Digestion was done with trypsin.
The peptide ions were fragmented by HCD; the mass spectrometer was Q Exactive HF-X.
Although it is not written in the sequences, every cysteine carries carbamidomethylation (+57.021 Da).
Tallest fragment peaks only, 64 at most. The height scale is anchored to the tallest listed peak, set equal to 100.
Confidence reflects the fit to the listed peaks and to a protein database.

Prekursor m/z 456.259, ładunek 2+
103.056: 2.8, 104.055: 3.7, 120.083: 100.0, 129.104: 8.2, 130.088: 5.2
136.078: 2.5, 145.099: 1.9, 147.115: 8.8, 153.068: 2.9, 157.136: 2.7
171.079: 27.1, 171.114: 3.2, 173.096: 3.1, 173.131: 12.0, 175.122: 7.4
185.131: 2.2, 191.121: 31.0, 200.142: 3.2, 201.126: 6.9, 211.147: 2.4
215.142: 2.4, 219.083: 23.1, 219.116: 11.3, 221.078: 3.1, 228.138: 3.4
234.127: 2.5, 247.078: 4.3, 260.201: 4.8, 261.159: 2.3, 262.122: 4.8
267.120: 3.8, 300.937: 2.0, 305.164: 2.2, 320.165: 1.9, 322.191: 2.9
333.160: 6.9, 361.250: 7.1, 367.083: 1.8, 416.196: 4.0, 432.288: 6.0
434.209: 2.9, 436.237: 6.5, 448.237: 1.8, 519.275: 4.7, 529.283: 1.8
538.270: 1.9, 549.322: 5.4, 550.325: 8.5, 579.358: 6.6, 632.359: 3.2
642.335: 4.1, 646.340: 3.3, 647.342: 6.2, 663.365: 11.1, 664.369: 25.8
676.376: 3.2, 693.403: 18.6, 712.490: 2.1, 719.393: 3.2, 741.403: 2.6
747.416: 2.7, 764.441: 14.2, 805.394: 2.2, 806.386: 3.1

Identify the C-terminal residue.
K, lysine.

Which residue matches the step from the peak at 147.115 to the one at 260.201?
A difference of 113.086 is observed; it matches leucine or isoleucine (L/I), residue mass 113.084.

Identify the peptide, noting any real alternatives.
FANFATLK, probability 99%

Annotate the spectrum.
147.115 y1
260.201 y2
361.250 y3
432.288 y4
579.358 y5
693.403 y6
764.441 y7
219.116 b2
333.160 b3
129.104 y1-18
130.088 y1-17
676.376 y6-17
747.416 y7-17
191.121 a2
305.164 a3
145.099 internal AT-28
173.096 internal AT
215.142 internal TL
234.127 internal NF-28
262.122 internal NF
320.165 internal FAT
434.209 internal NFAT
120.083 imm F

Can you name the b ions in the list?
b2 and b3.